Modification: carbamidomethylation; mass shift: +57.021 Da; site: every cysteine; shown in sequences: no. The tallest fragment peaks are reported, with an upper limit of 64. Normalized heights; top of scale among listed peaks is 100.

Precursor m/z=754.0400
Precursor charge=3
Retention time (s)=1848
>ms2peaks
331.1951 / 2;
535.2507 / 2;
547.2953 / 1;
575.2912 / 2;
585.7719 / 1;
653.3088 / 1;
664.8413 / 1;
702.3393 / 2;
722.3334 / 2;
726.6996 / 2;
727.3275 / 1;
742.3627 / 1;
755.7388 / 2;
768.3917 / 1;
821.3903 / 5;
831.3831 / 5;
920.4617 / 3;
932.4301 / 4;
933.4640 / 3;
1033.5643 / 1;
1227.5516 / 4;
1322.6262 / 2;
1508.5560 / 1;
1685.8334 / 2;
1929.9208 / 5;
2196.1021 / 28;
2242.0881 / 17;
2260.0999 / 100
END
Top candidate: RPSAYM(ox)VVLGTHTEGANEPSK - 0.99
Modifications: oxidation on M6; Formula: C96H154N28O33S; Theoretical neutral mass: 2259.0954 Da; Mass error: +1.2 ppm; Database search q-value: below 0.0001; Precursor neutral mass: 2259.098 Da; Stretches of unproven order: R1-Y5, G15-E18, P19-K21
Annotation:
y(3)	331.20
y(7)	702.34
y(8)	831.38
y(9)	932.43
y(10)^2+	535.25
y(11)^2+	585.77
y(12)	1227.55
y(16)	1685.83
b(5)	575.29
b(6)	722.33
b(7)	821.39
b(8)	920.46
b(9)	1033.56
b(12)^2+	664.84
b(18)	1929.92
y(13)-18	1322.63
a(5)	547.30
precursor	2260.10

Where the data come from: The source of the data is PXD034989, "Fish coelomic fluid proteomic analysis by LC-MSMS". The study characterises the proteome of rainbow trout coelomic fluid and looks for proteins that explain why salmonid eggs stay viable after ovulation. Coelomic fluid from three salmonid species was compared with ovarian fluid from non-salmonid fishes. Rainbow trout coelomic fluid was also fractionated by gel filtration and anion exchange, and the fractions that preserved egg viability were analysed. Proteolysis was carried out with trypsin. Measured on timsTOF Pro.